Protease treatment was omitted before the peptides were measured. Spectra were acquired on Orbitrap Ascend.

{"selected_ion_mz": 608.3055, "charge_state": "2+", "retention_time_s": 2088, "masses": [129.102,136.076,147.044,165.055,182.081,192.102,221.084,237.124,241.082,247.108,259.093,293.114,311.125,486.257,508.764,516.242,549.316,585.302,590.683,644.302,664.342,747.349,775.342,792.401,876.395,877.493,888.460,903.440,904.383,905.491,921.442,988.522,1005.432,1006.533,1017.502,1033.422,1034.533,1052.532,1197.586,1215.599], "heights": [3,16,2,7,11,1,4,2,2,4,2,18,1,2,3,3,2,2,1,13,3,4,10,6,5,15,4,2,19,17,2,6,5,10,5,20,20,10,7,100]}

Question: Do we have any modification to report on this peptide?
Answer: No.

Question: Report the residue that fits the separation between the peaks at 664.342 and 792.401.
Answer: A gap of 128.059 fits glutamine (Q), residue mass 128.059.

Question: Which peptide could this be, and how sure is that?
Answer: {"YTRKDQLEY": 0.99}

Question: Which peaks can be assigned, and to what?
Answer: immonium Y 136.076; y1 182.081; a2 237.124; b2-H2O 247.108; y2-H2O 293.114; y2 311.125; b8-H2O^2 508.764; b4 549.316; b5 664.342; b6 792.401; a7 877.493; b7-NH3 888.460; b7 905.491; a8 1006.533; b8-NH3 1017.502; b8 1034.533; y8 1052.532; prec 1215.599
Likely co-fragmented peptide: RTEEQMEEY (2+), giving b4 516.242; b5 644.302; b6 775.342; b7 904.383; b8 1033.422